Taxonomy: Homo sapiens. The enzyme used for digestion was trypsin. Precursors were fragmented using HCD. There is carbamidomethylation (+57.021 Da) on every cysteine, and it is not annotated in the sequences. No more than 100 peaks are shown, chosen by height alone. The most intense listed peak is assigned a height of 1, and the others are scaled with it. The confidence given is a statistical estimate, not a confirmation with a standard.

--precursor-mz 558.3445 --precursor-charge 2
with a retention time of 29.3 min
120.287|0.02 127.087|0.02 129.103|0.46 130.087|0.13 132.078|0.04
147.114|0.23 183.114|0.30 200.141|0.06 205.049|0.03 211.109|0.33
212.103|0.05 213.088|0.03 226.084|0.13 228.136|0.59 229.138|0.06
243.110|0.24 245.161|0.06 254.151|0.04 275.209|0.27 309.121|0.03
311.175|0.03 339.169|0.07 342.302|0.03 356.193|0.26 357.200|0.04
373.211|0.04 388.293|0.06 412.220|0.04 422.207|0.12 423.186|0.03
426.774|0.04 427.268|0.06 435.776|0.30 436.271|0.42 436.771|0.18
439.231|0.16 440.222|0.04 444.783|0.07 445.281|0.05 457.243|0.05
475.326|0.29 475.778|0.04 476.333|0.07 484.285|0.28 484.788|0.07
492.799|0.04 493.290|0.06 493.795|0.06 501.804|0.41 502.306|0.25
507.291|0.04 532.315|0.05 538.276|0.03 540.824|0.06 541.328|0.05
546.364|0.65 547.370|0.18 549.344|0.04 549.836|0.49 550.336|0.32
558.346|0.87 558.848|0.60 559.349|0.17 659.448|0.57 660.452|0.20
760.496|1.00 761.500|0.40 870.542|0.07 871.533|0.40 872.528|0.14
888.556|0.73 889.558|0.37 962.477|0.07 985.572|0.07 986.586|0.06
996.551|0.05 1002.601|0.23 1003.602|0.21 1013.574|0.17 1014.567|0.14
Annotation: 147.114 (y1 +K) | 275.209 (y2 +K) | 388.293 (y3 +L) | 475.326 (y4 +S) | 546.364 (y5 +A) | 659.448 (y6 +I) | 760.496 (y7 +T) | 888.556 (y8 +Q) | 444.783 (y8 2+) | 1002.601 (y9 +N) | 501.804 (y9 2+) | 228.136 (b2 +LN) | 356.193 (b3 +Q) | 457.243 (b4 +T) | 129.103 (y1-H2O) | 130.087 (y1-NH3) | 870.542 (y8-H2O) | 871.533 (y8-NH3) | 435.776 (y8-H2O 2+) | 436.271 (y8-NH3 2+) | 985.572 (y9-NH3) | 492.799 (y9-H2O 2+) | 493.290 (y9-NH3 2+) | 211.109 (b2-NH3) | 339.169 (b3-NH3) | 439.231 (b4-H2O) | 200.141 (a2) | 549.344 (parent-H2O 2+) | 549.836 (parent-NH3 2+) | 558.346 (parent 2+) | 243.110 (internal NQ) | 373.211 (internal TIAS) | 229.138 (b2 isotope) | 357.200 (b3 isotope) | 436.771 (y8-NH3 2+ isotope) | 445.281 (y8 2+ isotope) | 476.333 (y4 isotope) | 493.795 (y9-NH3 2+ isotope) | 502.306 (y9 2+ isotope) | 547.370 (y5 isotope) | 550.336 (parent-NH3 2+ isotope) | 558.848 (parent 2+ isotope) | 559.349 (parent 2+ 2nd isotope) | 660.452 (y6 isotope) | 761.500 (y7 isotope) | 889.558 (y8 isotope) | 1003.602 (y9 isotope)
Candidates, best first:
  LNQTIASLKK (confidence 0.99)
Modifications: none; Molecular formula: C49H90N14O15; Matched intensity: 84%; From protein: E3 ubiquitin-protein ligase TRIM4 (TRIM4, Q9C037); Residues: 239-248; Protein's organism: Homo sapiens